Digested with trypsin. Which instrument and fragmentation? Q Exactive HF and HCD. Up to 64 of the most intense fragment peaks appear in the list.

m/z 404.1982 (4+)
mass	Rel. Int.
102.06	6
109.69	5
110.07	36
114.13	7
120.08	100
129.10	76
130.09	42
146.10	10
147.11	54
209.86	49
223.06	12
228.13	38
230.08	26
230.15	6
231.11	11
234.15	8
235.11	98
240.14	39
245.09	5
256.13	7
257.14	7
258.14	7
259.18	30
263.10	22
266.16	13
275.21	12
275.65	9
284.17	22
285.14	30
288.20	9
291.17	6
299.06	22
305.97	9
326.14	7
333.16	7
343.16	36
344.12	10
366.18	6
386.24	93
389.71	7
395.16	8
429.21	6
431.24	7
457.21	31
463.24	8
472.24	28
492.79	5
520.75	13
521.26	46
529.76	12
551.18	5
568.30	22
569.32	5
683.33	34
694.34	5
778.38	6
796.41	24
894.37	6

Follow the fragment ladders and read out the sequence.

Precursor m/z 404.1982 at 4+ works out to 1612.764 Da neutral mass.

From a start of water plus a proton (19.018), the y ions read from the C-terminal end:
y1 147.11: +128.09 = K
y2 284.17: +137.06 = H
y3 431.24: +147.07 = F
y4 568.30: +137.06 = H
y5 683.33: +115.03 = D
y6 796.41: +113.08 = L/I
Subtract the last y ion from the whole peptide (MH+): 817.36 = unidentified residues

b series from the N-terminal end, starting value H+ (1.007):
b2 228.13: +227.12 = perhaps A + R, or L/I + N, or Q + V (order unknown)
b3 343.16: +115.03 = D
b4 457.21: +114.05 = N

From b 457.21, y 796.41 and the neutral mass: 361.16 = unidentified residues

So far the sequence reads [227.12]DN[361.16]LDHFHK, with masses in place of the unread parts. Read L as L or I.

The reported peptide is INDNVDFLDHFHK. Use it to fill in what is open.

IN accounts for the 227.12 gap (calc. 227.127).
VDF accounts for the 361.16 gap (calc. 361.164).
Its calculated mass is 1612.763 Da, and the precursor gives 1612.764.

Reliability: very strong
Matched peaks: 110.07 -> H immonium; 120.08 -> F immonium; 129.10 -> y1-18; 130.09 -> y1-17; 147.11 -> y1; 228.13 -> b2; 230.08 -> internal ND; 235.11 -> internal DF-28; 257.14 -> internal HF-28; 263.10 -> internal DF; 266.16 -> y2-18; 284.17 -> y2; 285.14 -> internal HF; 326.14 -> b3-17; 333.16 -> y5-18^2; 343.16 -> b3; 344.12 -> internal NDN; 366.18 -> internal LDH; 389.71 -> y6-18^2; 429.21 -> a4; 431.24 -> y3; 457.21 -> b4; 463.24 -> y7-18^2; 472.24 -> y7^2; 520.75 -> y8-18^2; 529.76 -> y8^2; 568.30 -> y4; 683.33 -> y5; 796.41 -> y6